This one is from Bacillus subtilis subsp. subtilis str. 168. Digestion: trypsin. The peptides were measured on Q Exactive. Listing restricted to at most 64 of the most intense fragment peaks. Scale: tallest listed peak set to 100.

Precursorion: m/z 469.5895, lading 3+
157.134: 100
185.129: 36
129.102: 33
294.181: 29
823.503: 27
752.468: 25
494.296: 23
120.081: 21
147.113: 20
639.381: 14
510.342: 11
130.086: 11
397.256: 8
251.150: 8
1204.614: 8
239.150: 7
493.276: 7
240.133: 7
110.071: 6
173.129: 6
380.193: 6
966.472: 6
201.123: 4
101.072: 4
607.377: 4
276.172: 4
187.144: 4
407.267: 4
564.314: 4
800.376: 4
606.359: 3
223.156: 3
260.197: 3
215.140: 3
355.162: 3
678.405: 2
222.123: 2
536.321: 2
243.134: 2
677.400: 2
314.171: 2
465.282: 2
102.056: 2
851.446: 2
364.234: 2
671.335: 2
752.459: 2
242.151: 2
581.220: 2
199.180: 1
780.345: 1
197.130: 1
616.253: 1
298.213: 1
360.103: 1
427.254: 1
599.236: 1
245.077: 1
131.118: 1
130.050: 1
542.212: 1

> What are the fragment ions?
147.113 y1 +K
294.181 y2 +F
407.267 y3 +L
494.296 y4 +S
607.377 y5 +I
851.446 y7 +DE
966.472 y8 +D
185.129 b2 +AI
671.335 b6
800.376 b7 +E
129.102 y1-18
130.086 y1-17
276.172 y2-18
1204.614 y10-18
157.134 a2
173.129 IS-28 internal
201.123 IS internal
215.140 EI-28 internal
242.151 IQ internal
243.134 EI internal
245.077 DE internal
360.103 DDE internal
101.072 immonium Q
102.056 immonium E
120.081 immonium F

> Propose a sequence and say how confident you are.
#1 AIQKDDEISLFK (confident)

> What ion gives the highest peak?
The ion observed at m/z 157.134 is a2. It represents the first 2 residues (AI), charge 1+, minus CO.

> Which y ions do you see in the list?
y1, y2, y3, y4, y5, y7 and y8.